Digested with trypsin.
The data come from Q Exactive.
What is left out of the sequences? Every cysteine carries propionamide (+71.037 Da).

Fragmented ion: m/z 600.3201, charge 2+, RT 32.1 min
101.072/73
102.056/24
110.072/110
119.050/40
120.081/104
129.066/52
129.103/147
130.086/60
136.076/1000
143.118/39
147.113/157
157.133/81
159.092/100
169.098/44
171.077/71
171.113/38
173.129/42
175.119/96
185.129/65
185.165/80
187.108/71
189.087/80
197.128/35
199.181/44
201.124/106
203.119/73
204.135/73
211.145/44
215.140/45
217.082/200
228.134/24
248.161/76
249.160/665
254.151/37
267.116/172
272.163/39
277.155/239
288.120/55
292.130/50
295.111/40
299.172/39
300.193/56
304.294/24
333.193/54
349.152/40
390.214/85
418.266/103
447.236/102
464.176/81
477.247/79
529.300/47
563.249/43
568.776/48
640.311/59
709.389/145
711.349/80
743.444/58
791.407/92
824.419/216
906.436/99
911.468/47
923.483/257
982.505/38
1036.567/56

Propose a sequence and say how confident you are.
YLVDYQGITK
Confidence: 0.99
Also possible: none found

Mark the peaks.
147.113 y1 +K; 248.161 y2 +T; 418.266 y4 +GI; 709.389 y6 +YQ; 824.419 y7 +D; 923.483 y8 +V; 1036.567 y9 +L; 277.155 b2 +YL; 129.103 y1-H2O; 130.086 y1-NH3; 529.300 y5-NH3; 249.160 a2; 143.118 int GI-CO; 171.113 int GI; 197.128 int IT-H2O; 215.140 int IT; 254.151 int GIT-H2O; 272.163 int GIT; 292.130 int YQ; 299.172 int QGI; 349.152 int YQG; 464.176 int DYQG; 101.072 immonium Q; 136.076 immonium Y
Apparently also in the isolation window: M[Oxidation]FDGSSIGGWK (2+, m/z 600.77): 295.111 b2; 333.193 y2; 390.214 y3; 447.236 y4; 791.407 y8; 906.436 y9